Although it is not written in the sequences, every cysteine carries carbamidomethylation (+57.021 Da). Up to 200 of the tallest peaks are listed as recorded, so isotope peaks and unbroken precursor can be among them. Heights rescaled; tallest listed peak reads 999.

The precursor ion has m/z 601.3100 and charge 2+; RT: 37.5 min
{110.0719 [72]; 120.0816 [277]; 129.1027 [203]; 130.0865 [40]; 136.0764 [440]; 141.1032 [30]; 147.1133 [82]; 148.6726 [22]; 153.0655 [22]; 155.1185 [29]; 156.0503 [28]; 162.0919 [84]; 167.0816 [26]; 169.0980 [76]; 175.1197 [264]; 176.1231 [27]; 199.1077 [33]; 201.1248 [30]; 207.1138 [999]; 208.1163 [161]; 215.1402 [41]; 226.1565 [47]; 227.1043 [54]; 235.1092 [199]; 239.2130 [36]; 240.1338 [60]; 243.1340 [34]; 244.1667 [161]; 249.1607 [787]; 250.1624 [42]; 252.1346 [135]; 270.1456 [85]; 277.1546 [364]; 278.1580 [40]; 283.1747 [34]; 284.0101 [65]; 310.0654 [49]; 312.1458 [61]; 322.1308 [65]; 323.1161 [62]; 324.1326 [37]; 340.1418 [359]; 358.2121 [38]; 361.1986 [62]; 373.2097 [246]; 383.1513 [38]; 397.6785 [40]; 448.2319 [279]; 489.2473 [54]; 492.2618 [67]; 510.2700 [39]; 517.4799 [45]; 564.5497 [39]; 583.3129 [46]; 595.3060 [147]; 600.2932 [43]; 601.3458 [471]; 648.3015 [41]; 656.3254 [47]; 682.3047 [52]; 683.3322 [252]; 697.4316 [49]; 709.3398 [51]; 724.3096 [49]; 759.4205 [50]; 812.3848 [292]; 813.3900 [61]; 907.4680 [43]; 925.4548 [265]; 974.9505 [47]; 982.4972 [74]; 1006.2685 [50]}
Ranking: {"LYIEGHMNPK": "very high, 99%"}
Chemical formula: C54H84N14O15S
Monoisotopic mass: 1200.5961 Da
Precursor error: +7.7 ppm
Intensity explained: 38%
Backbone bonds with an ion: 7 of 9
Taxon: Homo sapiens
Order taken from the database: L1-Y2, G5-H6
Peak annotations:
110.0719,imm(H)
129.1027,y1-18
130.0865,y1-17
136.0764,imm(Y)
147.1133,y1
226.1565,y2-18
244.1667,y2
249.1607,a2
250.1624,a2 iso1
277.1546,b2
278.1580,b2 iso1
324.1326,int(EGH)
358.2121,y3
383.1513,int(HMN)
397.6785,y7-18^2
489.2473,y4
683.3322,y6
812.3848,y7
813.3900,y7 iso1
925.4548,y8

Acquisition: Source organism: Homo sapiens. MS/MS fragmentation: HCD.